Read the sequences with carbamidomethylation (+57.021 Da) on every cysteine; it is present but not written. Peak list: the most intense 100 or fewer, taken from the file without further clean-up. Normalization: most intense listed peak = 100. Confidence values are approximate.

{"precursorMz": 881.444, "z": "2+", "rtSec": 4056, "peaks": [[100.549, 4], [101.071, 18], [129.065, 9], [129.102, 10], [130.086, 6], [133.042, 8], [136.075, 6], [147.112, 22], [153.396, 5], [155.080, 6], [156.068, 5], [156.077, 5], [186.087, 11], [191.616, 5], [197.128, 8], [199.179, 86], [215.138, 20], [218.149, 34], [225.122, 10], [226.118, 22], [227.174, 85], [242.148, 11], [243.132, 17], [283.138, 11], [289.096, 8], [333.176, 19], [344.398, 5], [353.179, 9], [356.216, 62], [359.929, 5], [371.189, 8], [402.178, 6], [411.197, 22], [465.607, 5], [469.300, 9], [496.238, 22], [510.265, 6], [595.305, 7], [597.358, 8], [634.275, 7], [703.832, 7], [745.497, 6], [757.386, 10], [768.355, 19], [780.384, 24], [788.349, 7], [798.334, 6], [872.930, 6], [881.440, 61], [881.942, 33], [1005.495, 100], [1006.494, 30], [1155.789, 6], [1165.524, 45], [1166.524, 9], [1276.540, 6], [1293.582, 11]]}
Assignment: LLELQCPQGQVYDAK
P(correct): 0.99
Runners-up: none
Calculated monoisotopic mass: 1760.8767 Da; Backbone bonds with an ion: 11 of 14; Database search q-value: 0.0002; Protein match: Chitin-binding type-2 domain-containing protein (Bm14333, A0A4E9EXR6); Position in protein: 334-348; Taxon: Brugia malayi
Fragment matches: 147.11: y1, 218.15: y2, 333.18: y3, 496.24: y4, 595.31: y5, 780.38: y7, 1005.50: y9, 1165.52: y10, 1293.58: y11, 703.83: y12(2+), 768.36: y13(2+), 227.17: b2, 356.22: b3, 469.30: b4, 597.36: b5, 757.39: b6, 129.10: y1-H2O, 130.09: y1-NH3, 199.18: a2, 872.93: precursor-NH3(2+), 881.44: precursor(2+), 186.09: int QG, 215.14: int LE-CO, 225.12: int LE-H2O, 226.12: int PQ, 242.15: int LQ, 243.13: int LE, 283.14: int PQG, 289.10: int QC, 353.18: int ELQ-H2O, 371.19: int ELQ, 402.18: int LQC, 411.20: int PQGQ, 510.27: int PQGQV, 101.07: imm. Q, 133.04: imm. C(cam), 136.08: imm. Y, 881.94: precursor(2+) M+1, 1006.49: y9 M+1, 1166.52: y10 M+1

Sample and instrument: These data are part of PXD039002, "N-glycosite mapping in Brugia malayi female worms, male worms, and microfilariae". The biological material was derived from Brugia malayi. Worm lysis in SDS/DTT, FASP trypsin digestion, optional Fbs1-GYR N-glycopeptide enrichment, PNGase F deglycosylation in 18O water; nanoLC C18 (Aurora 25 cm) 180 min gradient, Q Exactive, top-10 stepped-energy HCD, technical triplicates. Digestion enzyme: trypsin. Spectra from Q Exactive, fragmentation method HCD.